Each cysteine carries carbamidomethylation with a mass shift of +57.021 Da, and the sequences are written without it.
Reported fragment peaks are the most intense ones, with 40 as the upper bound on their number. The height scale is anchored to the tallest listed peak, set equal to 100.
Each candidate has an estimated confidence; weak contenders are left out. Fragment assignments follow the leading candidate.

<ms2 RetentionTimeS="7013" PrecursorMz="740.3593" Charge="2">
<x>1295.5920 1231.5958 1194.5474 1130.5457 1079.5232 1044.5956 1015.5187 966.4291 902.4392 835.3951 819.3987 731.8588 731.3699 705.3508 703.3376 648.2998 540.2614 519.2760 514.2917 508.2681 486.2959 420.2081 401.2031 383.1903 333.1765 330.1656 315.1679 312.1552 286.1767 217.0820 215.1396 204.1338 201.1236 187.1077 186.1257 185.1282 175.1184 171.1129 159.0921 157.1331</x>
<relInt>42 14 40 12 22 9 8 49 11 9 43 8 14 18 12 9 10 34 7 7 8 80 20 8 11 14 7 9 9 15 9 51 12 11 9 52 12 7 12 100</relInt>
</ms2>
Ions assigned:
157.13,a2
420.21,y4
185.13,b2
204.13,y2
966.43,y8
819.40,y7
1295.59,y11
1194.55,y10
519.28,y5
1079.52,y9
401.20,b4
705.35,y6
217.08,TD internal
330.17,LTD internal
1231.60,y11-64
159.09,immonium W
1130.55,y10-64
902.44,y8-64
187.11,y2-17
333.18,y3
540.26,y9^2
312.16,LTD-18 internal
648.30,y11^2
286.18,b3
215.14,LT internal
1015.52,y9-64
383.19,b4-18
315.17,y3-18
514.29,b5
Sequences that fit:
  ALTDLM[Oxidation]NWVSEGK (prob. 99%)
PTMs: oxidation on M6 | Formula: C64H102N16O22S | Monoisotopic mass: 1478.7075 Da | Error: -2.4 ppm | Share of listed intensity explained: 87% | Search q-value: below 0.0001 | Order not shown by the fragments: A1-L2, G12-K13

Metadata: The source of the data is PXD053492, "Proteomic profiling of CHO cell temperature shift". Biological source: Cricetulus griseus. Sample conditions: strain: CHO-K1 (monoclonal antibody producing); material: cells; medium: SFM-II; treatment: temperature shift to 31 °C. Digested with trypsin. Instrument used: Orbitrap Eclipse. Fragmentation used: HCD.